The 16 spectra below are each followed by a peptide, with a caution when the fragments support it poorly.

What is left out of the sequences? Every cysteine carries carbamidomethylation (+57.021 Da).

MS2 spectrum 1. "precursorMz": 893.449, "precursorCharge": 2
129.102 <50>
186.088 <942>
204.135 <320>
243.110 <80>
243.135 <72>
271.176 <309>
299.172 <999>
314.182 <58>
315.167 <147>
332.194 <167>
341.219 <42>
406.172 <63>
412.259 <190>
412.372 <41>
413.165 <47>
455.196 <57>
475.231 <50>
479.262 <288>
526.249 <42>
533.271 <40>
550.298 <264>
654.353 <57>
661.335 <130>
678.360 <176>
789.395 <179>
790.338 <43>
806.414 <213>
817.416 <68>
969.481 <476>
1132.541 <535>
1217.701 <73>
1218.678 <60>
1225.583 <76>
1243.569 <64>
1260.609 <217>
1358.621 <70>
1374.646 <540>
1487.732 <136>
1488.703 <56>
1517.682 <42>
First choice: (carb)-AALLNQYYQQAFQGK [0.85]
Modified residues: carbamylation on the N-terminus
Calculated mass: 1784.8846 Da
Intensity explained: 92%
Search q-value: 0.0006
Measured neutral mass: 1784.883 Da
Residues whose order the peaks leave open: A1-A2, G14-K15
Annotation:
129.102 <50> [y1-H2O]
186.088 <942> [b2]
204.135 <320> [y2]
243.110 <80> [NQ internal]
243.135 <72> [n/a]
271.176 <309> [a3]
299.172 <999> [b3]
314.182 <58> [y3-H2O]
315.167 <147> [y3-NH3]
332.194 <167> [y3]
341.219 <42> [LLN internal]
406.172 <63> [NQY internal]
412.259 <190> [b4]
412.372 <41> [n/a]
413.165 <47> [n/a]
455.196 <57> [QYY internal]
475.231 <50> [QQAF internal]
479.262 <288> [y4]
526.249 <42> [n/a]
533.271 <40> [y5-NH3]
550.298 <264> [y5]
654.353 <57> [b6]
661.335 <130> [y6-NH3]
678.360 <176> [y6]
789.395 <179> [y7-NH3]
790.338 <43> [n/a]
806.414 <213> [y7]
817.416 <68> [b7]
969.481 <476> [y8]
1132.541 <535> [y9]
1217.701 <73> [n/a]
1218.678 <60> [n/a]
1225.583 <76> [n/a]
1243.569 <64> [y10-NH3]
1260.609 <217> [y10]
1358.621 <70> [n/a]
1374.646 <540> [y11]
1487.732 <136> [y12]
1488.703 <56> [n/a]
1517.682 <42> [n/a]

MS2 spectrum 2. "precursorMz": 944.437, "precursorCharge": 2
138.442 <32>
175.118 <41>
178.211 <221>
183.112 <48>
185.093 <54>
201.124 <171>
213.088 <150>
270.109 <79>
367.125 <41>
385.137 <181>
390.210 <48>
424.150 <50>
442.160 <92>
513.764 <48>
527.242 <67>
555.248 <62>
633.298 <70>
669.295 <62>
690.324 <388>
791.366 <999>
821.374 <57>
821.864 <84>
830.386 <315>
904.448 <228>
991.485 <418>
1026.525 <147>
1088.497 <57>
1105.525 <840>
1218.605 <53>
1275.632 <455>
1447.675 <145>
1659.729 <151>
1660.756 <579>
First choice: EVPDGN(deam)GINSITGGGEQSR [0.90]
Modified residues: deamidation on N6
Calculated mass: 1886.8606 Da
Intensity explained: 77%
From protein: Box C/D snoRNA protein 1 (LOC113493685, A0A7E5VGN8)
Organism: Trichoplusia ni
Measured neutral mass: 1886.859 Da
Residues whose order the peaks leave open: E1-V2, P3-D4, G5-N6, G14-E16, Q17-S18
Annotation:
138.442 <32> [n/a]
175.118 <41> [y1]
178.211 <221> [n/a]
183.112 <48> [n/a]
185.093 <54> [PD-CO internal]
201.124 <171> [a2]
213.088 <150> [PD internal]
270.109 <79> [PDG internal]
367.125 <41> [n/a]
385.137 <181> [PDGN(deam) internal]
390.210 <48> [y3]
424.150 <50> [n/a]
442.160 <92> [PDGN(deam)G internal]
513.764 <48> [n/a]
527.242 <67> [n/a]
555.248 <62> [n/a]
633.298 <70> [y6]
669.295 <62> [n/a]
690.324 <388> [y7]
791.366 <999> [y8]
821.374 <57> [y17-H2O 2+]
821.864 <84> [y17-NH3 2+]
830.386 <315> [y17 2+]
904.448 <228> [y9]
991.485 <418> [y10]
1026.525 <147> [n/a]
1088.497 <57> [y11-NH3]
1105.525 <840> [y11]
1218.605 <53> [y12]
1275.632 <455> [y13]
1447.675 <145> [y15]
1659.729 <151> [n/a]
1660.756 <579> [n/a]

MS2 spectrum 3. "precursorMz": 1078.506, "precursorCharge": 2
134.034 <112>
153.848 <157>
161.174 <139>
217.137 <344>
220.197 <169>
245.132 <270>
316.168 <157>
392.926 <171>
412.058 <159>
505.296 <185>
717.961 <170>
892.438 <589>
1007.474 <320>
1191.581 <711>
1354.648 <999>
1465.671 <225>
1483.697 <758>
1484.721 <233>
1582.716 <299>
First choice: MLAEEVEYIADSEGNSGTLK [0.90]
Modified residues: none
Calculated mass: 2154.9991 Da
Intensity explained: 74%
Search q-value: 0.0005
From protein: Pre-rRNA-processing protein TSR1 homolog (LOC113502382, A0A7E5WGA3)
Organism: Trichoplusia ni
Measured neutral mass: 2154.997 Da
Residues whose order the peaks leave open: M1-L2, E4-V6, I9-A10, S12-N15, S16-K20
Annotation:
134.034 <112> [n/a]
153.848 <157> [n/a]
161.174 <139> [n/a]
217.137 <344> [a2]
220.197 <169> [n/a]
245.132 <270> [b2]
316.168 <157> [b3]
392.926 <171> [n/a]
412.058 <159> [n/a]
505.296 <185> [y5]
717.961 <170> [n/a]
892.438 <589> [y9]
1007.474 <320> [y10]
1191.581 <711> [y12]
1354.648 <999> [y13]
1465.671 <225> [y14-H2O]
1483.697 <758> [y14]
1484.721 <233> [n/a]
1582.716 <299> [n/a]

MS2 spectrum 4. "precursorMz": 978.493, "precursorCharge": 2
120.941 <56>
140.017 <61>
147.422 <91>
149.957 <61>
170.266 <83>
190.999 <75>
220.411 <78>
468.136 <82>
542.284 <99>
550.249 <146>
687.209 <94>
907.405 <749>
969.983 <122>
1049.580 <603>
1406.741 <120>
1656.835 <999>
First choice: AIDLDELDAPAGHVLTGAR and a sodium ion in place of a proton (+21.982 Da), position not fixed by the fragments [0.40]
Measured neutral mass: 1954.971 Da
Annotation:
120.941 <56> [n/a]
140.017 <61> [n/a]
147.422 <91> [n/a]
149.957 <61> [n/a]
170.266 <83> [n/a]
190.999 <75> [n/a]
220.411 <78> [n/a]
468.136 <82> [n/a]
542.284 <99> [n/a]
550.249 <146> [b5]
687.209 <94> [n/a]
907.405 <749> [b8]
969.983 <122> [p-NH3 2+]
1049.580 <603> [y11]
1406.741 <120> [y14]
1656.835 <999> [y16]

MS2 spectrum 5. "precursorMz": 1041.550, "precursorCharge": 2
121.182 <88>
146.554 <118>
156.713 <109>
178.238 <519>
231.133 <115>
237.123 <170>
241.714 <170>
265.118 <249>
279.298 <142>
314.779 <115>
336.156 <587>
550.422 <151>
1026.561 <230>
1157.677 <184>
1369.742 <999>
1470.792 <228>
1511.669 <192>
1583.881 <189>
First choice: TYAYLTPDLW(ox)RDIPLTK [0.30] / TYAYLTPDLWRDIP(ox)LTK [0.05]
Measured neutral mass: 2081.085 Da
Annotation for the leading candidate:
121.182 <88> [n/a]
146.554 <118> [n/a]
156.713 <109> [n/a]
178.238 <519> [n/a]
231.133 <115> [y2-NH3]
237.123 <170> [a2]
241.714 <170> [n/a]
265.118 <249> [b2]
279.298 <142> [n/a]
314.779 <115> [n/a]
336.156 <587> [b3]
550.422 <151> [n/a]
1026.561 <230> [n/a]
1157.677 <184> [y9]
1369.742 <999> [y11]
1470.792 <228> [y12]
1511.669 <192> [n/a]
1583.881 <189> [y13]

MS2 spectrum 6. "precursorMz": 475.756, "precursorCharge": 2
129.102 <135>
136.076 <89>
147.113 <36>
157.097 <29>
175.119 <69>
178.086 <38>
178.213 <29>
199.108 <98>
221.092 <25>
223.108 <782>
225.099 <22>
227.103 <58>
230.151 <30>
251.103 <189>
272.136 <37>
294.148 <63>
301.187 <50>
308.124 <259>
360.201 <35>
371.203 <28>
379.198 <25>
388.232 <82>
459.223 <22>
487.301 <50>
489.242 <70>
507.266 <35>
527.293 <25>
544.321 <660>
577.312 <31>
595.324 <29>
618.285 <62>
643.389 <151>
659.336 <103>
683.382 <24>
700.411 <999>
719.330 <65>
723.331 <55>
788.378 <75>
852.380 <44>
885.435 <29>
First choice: SYGVGVVNR [0.99]
Modified residues: none
Calculated mass: 949.4981 Da
Intensity explained: 77%
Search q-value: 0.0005
Measured neutral mass: 949.497 Da
Residues whose order the peaks leave open: S1-Y2, V7-N8
Annotation:
129.102 <135> [GV-CO internal]
136.076 <89> [imm(Y)]
147.113 <36> [n/a]
157.097 <29> [GV internal]
175.119 <69> [y1]
178.086 <38> [n/a]
178.213 <29> [n/a]
199.108 <98> [n/a]
221.092 <25> [YG internal]
223.108 <782> [a2]
225.099 <22> [n/a]
227.103 <58> [n/a]
230.151 <30> [n/a]
251.103 <189> [b2]
272.136 <37> [y2-NH3]
294.148 <63> [n/a]
301.187 <50> [n/a]
308.124 <259> [b3]
360.201 <35> [n/a]
371.203 <28> [y3-NH3]
379.198 <25> [n/a]
388.232 <82> [y3]
459.223 <22> [n/a]
487.301 <50> [y4]
489.242 <70> [n/a]
507.266 <35> [n/a]
527.293 <25> [y5-NH3]
544.321 <660> [y5]
577.312 <31> [n/a]
595.324 <29> [n/a]
618.285 <62> [n/a]
643.389 <151> [y6]
659.336 <103> [n/a]
683.382 <24> [y7-NH3]
700.411 <999> [y7]
719.330 <65> [n/a]
723.331 <55> [n/a]
788.378 <75> [n/a]
852.380 <44> [n/a]
885.435 <29> [n/a]

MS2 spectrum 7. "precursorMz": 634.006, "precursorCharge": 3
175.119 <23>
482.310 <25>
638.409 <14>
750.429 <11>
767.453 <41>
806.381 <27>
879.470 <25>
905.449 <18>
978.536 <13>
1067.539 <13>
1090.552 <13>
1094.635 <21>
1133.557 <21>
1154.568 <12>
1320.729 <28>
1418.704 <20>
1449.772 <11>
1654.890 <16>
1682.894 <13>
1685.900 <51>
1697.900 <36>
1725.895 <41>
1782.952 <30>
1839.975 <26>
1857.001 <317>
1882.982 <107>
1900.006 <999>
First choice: (carb)-GPPREPEVVEERPPLR [0.85]
Modified residues: carbamylation on the N-terminus
Calculated mass: 1898.9963 Da
Intensity explained: 74%
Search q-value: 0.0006
From protein: Plasminogen activator inhibitor 1 RNA-binding protein-like (LOC113508773, A0A7E5X365)
Organism: Trichoplusia ni
Measured neutral mass: 1898.996 Da
Residues whose order the peaks leave open: G1-R4, P6-E7, V9-E10, P13-L15
Annotation:
175.119 <23> [y1]
482.310 <25> [y4]
638.409 <14> [y5]
750.429 <11> [y6-NH3]
767.453 <41> [y6]
806.381 <27> [b7]
879.470 <25> [y7-NH3]
905.449 <18> [b8]
978.536 <13> [y8-NH3]
1067.539 <13> [n/a]
1090.552 <13> [n/a]
1094.635 <21> [y9]
1133.557 <21> [b10]
1154.568 <12> [n/a]
1320.729 <28> [y11]
1418.704 <20> [b12]
1449.772 <11> [y12]
1654.890 <16> [n/a]
1682.894 <13> [n/a]
1685.900 <51> [y14-NH3]
1697.900 <36> [a15]
1725.895 <41> [b15]
1782.952 <30> [y15-NH3]
1839.975 <26> [n/a]
1857.001 <317> [n/a]
1882.982 <107> [n/a]
1900.006 <999> [p]

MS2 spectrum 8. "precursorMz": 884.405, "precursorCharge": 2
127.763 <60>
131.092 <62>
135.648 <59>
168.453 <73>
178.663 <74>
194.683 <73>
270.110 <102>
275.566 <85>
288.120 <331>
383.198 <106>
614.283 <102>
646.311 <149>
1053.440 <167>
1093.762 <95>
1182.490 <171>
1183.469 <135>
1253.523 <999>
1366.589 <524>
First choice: GETIIAEYEDGNHYR isolated at M+1 [0.90]
Modified residues: none
Calculated mass: 1765.7907 Da
Intensity explained: 76%
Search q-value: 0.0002
From protein: Uncharacterized protein LOC113509034 isoform X3 (LOC113509034, A0A7E5X655)
Organism: Trichoplusia ni
Measured neutral mass: 1766.795 Da (M+1 peak)
Residues whose order the peaks leave open: G1-T3, Y8-D10, G11-R15
Annotation:
127.763 <60> [n/a]
131.092 <62> [n/a]
135.648 <59> [n/a]
168.453 <73> [n/a]
178.663 <74> [n/a]
194.683 <73> [n/a]
270.110 <102> [b3-H2O]
275.566 <85> [n/a]
288.120 <331> [b3]
383.198 <106> [b4-H2O]
614.283 <102> [n/a]
646.311 <149> [y5]
1053.440 <167> [y8]
1093.762 <95> [n/a]
1182.490 <171> [y9]
1183.469 <135> [n/a]
1253.523 <999> [y10]
1366.589 <524> [y11]

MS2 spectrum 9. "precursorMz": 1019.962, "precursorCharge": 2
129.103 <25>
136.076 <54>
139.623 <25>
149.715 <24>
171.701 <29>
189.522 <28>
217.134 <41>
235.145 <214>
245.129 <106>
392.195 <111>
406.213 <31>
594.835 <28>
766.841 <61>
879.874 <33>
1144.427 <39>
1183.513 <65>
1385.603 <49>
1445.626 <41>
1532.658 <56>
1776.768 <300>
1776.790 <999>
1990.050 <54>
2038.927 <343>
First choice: YVPFFLQDNPSDTSCVK, carrying a sodium ion in place of a proton (+21.982 Da) at an undetermined site [0.40]
Measured neutral mass: 2037.909 Da
Annotation:
129.103 <25> [y1-H2O]
136.076 <54> [imm(Y)]
139.623 <25> [n/a]
149.715 <24> [n/a]
171.701 <29> [n/a]
189.522 <28> [n/a]
217.134 <41> [n/a]
235.145 <214> [a2]
245.129 <106> [b2-H2O]
392.195 <111> [PFF internal]
406.213 <31> [y3]
594.835 <28> [n/a]
766.841 <61> [y13 2+]
879.874 <33> [n/a]
1144.427 <39> [n/a]
1183.513 <65> [n/a]
1385.603 <49> [y12]
1445.626 <41> [b12]
1532.658 <56> [y13]
1776.768 <300> [n/a]
1776.790 <999> [y15]
1990.050 <54> [n/a]
2038.927 <343> [p]

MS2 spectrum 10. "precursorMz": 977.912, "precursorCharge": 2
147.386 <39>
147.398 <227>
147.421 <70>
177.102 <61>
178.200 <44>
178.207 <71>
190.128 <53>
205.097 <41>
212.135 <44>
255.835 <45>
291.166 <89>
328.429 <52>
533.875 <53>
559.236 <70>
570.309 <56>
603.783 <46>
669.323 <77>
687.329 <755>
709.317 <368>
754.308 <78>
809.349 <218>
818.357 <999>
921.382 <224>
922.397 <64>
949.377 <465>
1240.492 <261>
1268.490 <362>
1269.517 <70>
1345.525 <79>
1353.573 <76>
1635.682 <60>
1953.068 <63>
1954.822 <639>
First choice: GFDPGQDTYQHPPSDGSK + a sodium ion in place of a proton (+21.982 Da) (site open) [0.40]
Measured neutral mass: 1953.809 Da
Annotation:
147.386 <39> [n/a]
147.398 <227> [n/a]
147.421 <70> [n/a]
177.102 <61> [a2]
178.200 <44> [n/a]
178.207 <71> [n/a]
190.128 <53> [n/a]
205.097 <41> [b2]
212.135 <44> [n/a]
255.835 <45> [n/a]
291.166 <89> [y3]
328.429 <52> [n/a]
533.875 <53> [n/a]
559.236 <70> [n/a]
570.309 <56> [n/a]
603.783 <46> [n/a]
669.323 <77> [y7-H2O]
687.329 <755> [y7]
709.317 <368> [n/a]
754.308 <78> [n/a]
809.349 <218> [y15-H2O 2+]
818.357 <999> [y15 2+]
921.382 <224> [n/a]
922.397 <64> [n/a]
949.377 <465> [n/a]
1240.492 <261> [a11]
1268.490 <362> [b11]
1269.517 <70> [n/a]
1345.525 <79> [n/a]
1353.573 <76> [y12]
1635.682 <60> [n/a]
1953.068 <63> [n/a]
1954.822 <639> [p]

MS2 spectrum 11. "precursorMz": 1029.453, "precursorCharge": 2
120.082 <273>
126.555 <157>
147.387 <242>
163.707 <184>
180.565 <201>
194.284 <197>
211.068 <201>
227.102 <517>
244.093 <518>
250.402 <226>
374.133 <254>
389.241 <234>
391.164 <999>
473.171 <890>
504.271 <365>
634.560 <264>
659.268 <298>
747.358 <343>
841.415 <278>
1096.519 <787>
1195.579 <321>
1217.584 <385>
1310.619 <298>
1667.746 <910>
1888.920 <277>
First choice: QDFPEMDVSYVNEN(deam)EIK [0.98]
Modified residues: deamidation on N14
Calculated mass: 2056.8936 Da
Intensity explained: 73%
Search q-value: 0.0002
From protein: Protein PBDC1 (LOC113505832, A0A7E5WVB2)
Organism: Trichoplusia ni
Measured neutral mass: 2056.891 Da
Residues whose order the peaks leave open: Q1-D2, P4-M6, S9-V11, N12-E13, E15-K17
Annotation:
120.082 <273> [imm(F)]
126.555 <157> [n/a]
147.387 <242> [n/a]
163.707 <184> [n/a]
180.565 <201> [n/a]
194.284 <197> [n/a]
211.068 <201> [n/a]
227.102 <517> [PE internal]
244.093 <518> [b2]
250.402 <226> [n/a]
374.133 <254> [b3-NH3]
389.241 <234> [y3]
391.164 <999> [b3]
473.171 <890> [PEMD internal]
504.271 <365> [y4]
634.560 <264> [n/a]
659.268 <298> [PEMDVS internal]
747.358 <343> [y6]
841.415 <278> [n/a]
1096.519 <787> [y9]
1195.579 <321> [y10]
1217.584 <385> [n/a]
1310.619 <298> [y11]
1667.746 <910> [y14]
1888.920 <277> [n/a]

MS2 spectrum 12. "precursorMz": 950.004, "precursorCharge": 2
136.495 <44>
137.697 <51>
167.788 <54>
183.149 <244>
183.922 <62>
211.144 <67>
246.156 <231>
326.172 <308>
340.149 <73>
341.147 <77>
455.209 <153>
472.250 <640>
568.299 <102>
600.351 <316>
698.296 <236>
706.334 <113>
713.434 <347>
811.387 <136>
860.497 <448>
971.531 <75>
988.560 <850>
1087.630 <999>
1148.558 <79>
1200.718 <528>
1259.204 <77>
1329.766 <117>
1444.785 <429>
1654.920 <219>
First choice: AGDPLDELVQFLKPEAR isolated at M+1 [0.99]
Modified residues: none
Calculated mass: 1896.9945 Da
Intensity explained: 90%
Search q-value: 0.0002
From protein: Protein HGH1 homolog (LOC113509017, A0A7E5X5L4)
Organism: Trichoplusia ni
Measured neutral mass: 1897.993 Da (M+1 peak)
Residues whose order the peaks leave open: A1-D3, P14-E15, A16-R17
Annotation:
136.495 <44> [n/a]
137.697 <51> [n/a]
167.788 <54> [n/a]
183.149 <244> [PL-CO internal]
183.922 <62> [n/a]
211.144 <67> [PL internal]
246.156 <231> [y2]
326.172 <308> [DPL internal]
340.149 <73> [n/a]
341.147 <77> [b4]
455.209 <153> [n/a]
472.250 <640> [y4]
568.299 <102> [PLDEL internal]
600.351 <316> [y5]
698.296 <236> [b7]
706.334 <113> [n/a]
713.434 <347> [y6]
811.387 <136> [b8]
860.497 <448> [y7]
971.531 <75> [y8-NH3]
988.560 <850> [y8]
1087.630 <999> [y9]
1148.558 <79> [n/a]
1200.718 <528> [y10]
1259.204 <77> [n/a]
1329.766 <117> [y11]
1444.785 <429> [y12]
1654.920 <219> [y14]

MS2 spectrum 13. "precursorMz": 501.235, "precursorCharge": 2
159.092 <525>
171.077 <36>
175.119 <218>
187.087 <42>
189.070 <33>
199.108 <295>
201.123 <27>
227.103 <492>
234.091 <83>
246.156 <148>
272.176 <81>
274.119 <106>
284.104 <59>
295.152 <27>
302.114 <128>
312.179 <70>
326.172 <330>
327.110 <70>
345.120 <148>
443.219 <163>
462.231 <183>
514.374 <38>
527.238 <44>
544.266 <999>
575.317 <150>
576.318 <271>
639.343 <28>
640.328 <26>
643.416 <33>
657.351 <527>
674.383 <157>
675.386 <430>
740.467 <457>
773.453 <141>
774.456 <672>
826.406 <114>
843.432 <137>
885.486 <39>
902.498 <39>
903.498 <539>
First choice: (carb)-DWITMHR [0.75]
Measured neutral mass: 1000.455 Da
Annotation:
159.092 <525> [imm(W)]
171.077 <36> [n/a]
175.119 <218> [y1]
187.087 <42> [n/a]
189.070 <33> [n/a]
199.108 <295> [n/a]
201.123 <27> [n/a]
227.103 <492> [n/a]
234.091 <83> [n/a]
246.156 <148> [n/a]
272.176 <81> [n/a]
274.119 <106> [n/a]
284.104 <59> [n/a]
295.152 <27> [y2-NH3]
302.114 <128> [n/a]
312.179 <70> [y2]
326.172 <330> [n/a]
327.110 <70> [b2-H2O]
345.120 <148> [b2]
443.219 <163> [y3]
462.231 <183> [n/a]
514.374 <38> [n/a]
527.238 <44> [y4-NH3]
544.266 <999> [y4]
575.317 <150> [n/a]
576.318 <271> [n/a]
639.343 <28> [y5-H2O]
640.328 <26> [y5-NH3]
643.416 <33> [n/a]
657.351 <527> [y5]
674.383 <157> [n/a]
675.386 <430> [n/a]
740.467 <457> [n/a]
773.453 <141> [n/a]
774.456 <672> [n/a]
826.406 <114> [y6-NH3]
843.432 <137> [y6]
885.486 <39> [n/a]
902.498 <39> [n/a]
903.498 <539> [n/a]

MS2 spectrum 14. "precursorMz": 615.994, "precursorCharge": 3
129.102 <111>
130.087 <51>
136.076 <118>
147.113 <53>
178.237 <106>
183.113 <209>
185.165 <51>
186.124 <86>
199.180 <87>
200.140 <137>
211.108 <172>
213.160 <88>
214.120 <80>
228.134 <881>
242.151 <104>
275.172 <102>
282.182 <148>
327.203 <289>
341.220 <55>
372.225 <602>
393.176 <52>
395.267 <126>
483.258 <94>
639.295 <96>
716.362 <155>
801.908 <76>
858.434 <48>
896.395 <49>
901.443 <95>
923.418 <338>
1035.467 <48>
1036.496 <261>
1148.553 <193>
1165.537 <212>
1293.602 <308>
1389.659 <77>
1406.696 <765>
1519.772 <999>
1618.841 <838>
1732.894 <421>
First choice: LNVLLQEIGQSQEPGAK plus a sodium ion in place of a proton (+21.982 Da), site not determined [0.90]
Measured neutral mass: 1844.960 Da
Annotation:
129.102 <111> [y1-H2O]
130.087 <51> [y1-NH3]
136.076 <118> [n/a]
147.113 <53> [y1]
178.237 <106> [n/a]
183.113 <209> [n/a]
185.165 <51> [VL-CO internal]
186.124 <86> [NV-CO internal]
199.180 <87> [n/a]
200.140 <137> [a2]
211.108 <172> [b2-NH3]
213.160 <88> [VL internal]
214.120 <80> [NV internal]
228.134 <881> [b2]
242.151 <104> [LQ internal]
275.172 <102> [y3]
282.182 <148> [n/a]
327.203 <289> [b3]
341.220 <55> [n/a]
372.225 <602> [y4]
393.176 <52> [n/a]
395.267 <126> [n/a]
483.258 <94> [n/a]
639.295 <96> [n/a]
716.362 <155> [n/a]
801.908 <76> [n/a]
858.434 <48> [y16-NH3 2+]
896.395 <49> [n/a]
901.443 <95> [n/a]
923.418 <338> [y9]
1035.467 <48> [n/a]
1036.496 <261> [y10]
1148.553 <193> [n/a]
1165.537 <212> [y11]
1293.602 <308> [y12]
1389.659 <77> [y13-NH3]
1406.696 <765> [y13]
1519.772 <999> [y14]
1618.841 <838> [y15]
1732.894 <421> [y16]

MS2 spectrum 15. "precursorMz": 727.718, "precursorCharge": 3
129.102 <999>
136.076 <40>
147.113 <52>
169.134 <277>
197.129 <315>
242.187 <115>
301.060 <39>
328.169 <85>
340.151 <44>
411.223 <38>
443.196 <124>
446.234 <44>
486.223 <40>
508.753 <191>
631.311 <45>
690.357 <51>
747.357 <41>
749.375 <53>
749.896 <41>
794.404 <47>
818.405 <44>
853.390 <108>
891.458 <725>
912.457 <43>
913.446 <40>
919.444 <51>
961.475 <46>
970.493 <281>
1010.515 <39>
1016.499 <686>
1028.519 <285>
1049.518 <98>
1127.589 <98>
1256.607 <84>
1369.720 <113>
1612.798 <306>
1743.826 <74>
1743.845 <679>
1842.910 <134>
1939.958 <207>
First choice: IKPVMN(deam)QIEVHPYLNQEK [0.80] / IKPVMNQ(deam)IEVHPYLNQEK [0.15]
From protein: Aldose reductase-like (LOC113507907, A0A7E5X2H5)
Organism: Trichoplusia ni
Measured neutral mass: 2180.132 Da
Annotation for the leading candidate:
129.102 <999> [y1-H2O]
136.076 <40> [imm(Y)]
147.113 <52> [y1]
169.134 <277> [PV-CO internal]
197.129 <315> [PV internal]
242.187 <115> [b2]
301.060 <39> [n/a]
328.169 <85> [PVM internal]
340.151 <44> [n/a]
411.223 <38> [n/a]
443.196 <124> [PVMN(deam) internal]
446.234 <44> [y7 2+]
486.223 <40> [N(deam)QIE internal]
508.753 <191> [n/a]
631.311 <45> [n/a]
690.357 <51> [n/a]
747.357 <41> [n/a]
749.375 <53> [n/a]
749.896 <41> [n/a]
794.404 <47> [y6]
818.405 <44> [n/a]
853.390 <108> [n/a]
891.458 <725> [y7]
912.457 <43> [n/a]
913.446 <40> [y15-NH3 2+]
919.444 <51> [n/a]
961.475 <46> [y16-H2O 2+]
970.493 <281> [y16 2+]
1010.515 <39> [y8-H2O]
1016.499 <686> [n/a]
1028.519 <285> [y8]
1049.518 <98> [n/a]
1127.589 <98> [y9]
1256.607 <84> [n/a]
1369.720 <113> [y11]
1612.798 <306> [y13]
1743.826 <74> [n/a]
1743.845 <679> [y14]
1842.910 <134> [y15]
1939.958 <207> [y16]

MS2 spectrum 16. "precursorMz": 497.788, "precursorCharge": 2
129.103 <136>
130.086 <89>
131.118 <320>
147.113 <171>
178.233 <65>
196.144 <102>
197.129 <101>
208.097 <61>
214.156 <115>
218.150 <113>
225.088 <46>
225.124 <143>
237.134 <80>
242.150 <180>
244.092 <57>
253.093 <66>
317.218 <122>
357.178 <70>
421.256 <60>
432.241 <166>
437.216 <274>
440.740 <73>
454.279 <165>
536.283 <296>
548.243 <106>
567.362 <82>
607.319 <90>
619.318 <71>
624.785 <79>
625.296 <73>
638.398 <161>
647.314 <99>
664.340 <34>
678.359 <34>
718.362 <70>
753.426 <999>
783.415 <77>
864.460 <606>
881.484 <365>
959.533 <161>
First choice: LQDALHVAK [0.99]
Modified residues: none
Calculated mass: 993.5607 Da
Intensity explained: 68%
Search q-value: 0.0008
Measured neutral mass: 993.561 Da
Residues whose order the peaks leave open: none
Annotation:
129.103 <136> [y1-H2O]
130.086 <89> [y1-NH3]
131.118 <320> [n/a]
147.113 <171> [y1]
178.233 <65> [n/a]
196.144 <102> [n/a]
197.129 <101> [n/a]
208.097 <61> [n/a]
214.156 <115> [a2]
218.150 <113> [y2]
225.088 <46> [n/a]
225.124 <143> [b2-NH3]
237.134 <80> [HV internal]
242.150 <180> [b2]
244.092 <57> [QD internal]
253.093 <66> [n/a]
317.218 <122> [y3]
357.178 <70> [b3]
421.256 <60> [ALHV internal]
432.241 <166> [y8-H2O 2+]
437.216 <274> [DALH internal]
440.740 <73> [n/a]
454.279 <165> [y4]
536.283 <296> [n/a]
548.243 <106> [n/a]
567.362 <82> [y5]
607.319 <90> [n/a]
619.318 <71> [n/a]
624.785 <79> [n/a]
625.296 <73> [n/a]
638.398 <161> [y6]
647.314 <99> [n/a]
664.340 <34> [n/a]
678.359 <34> [b6]
718.362 <70> [n/a]
753.426 <999> [y7]
783.415 <77> [n/a]
864.460 <606> [y8-NH3]
881.484 <365> [y8]
959.533 <161> [n/a]

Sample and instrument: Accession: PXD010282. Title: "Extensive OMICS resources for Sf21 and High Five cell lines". The study's record names Spodoptera frugiperda and Trichoplusia ni. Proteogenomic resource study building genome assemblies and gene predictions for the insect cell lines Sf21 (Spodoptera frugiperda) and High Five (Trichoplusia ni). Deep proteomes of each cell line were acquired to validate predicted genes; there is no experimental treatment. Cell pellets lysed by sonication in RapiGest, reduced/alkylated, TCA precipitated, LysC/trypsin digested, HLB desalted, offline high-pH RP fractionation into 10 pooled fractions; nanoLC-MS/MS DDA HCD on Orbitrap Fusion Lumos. The peptides come from proteins digested with trypsin. These are deconvoluted peaks, so an ion of higher charge, the precursor included, can appear at its 1+ m/z.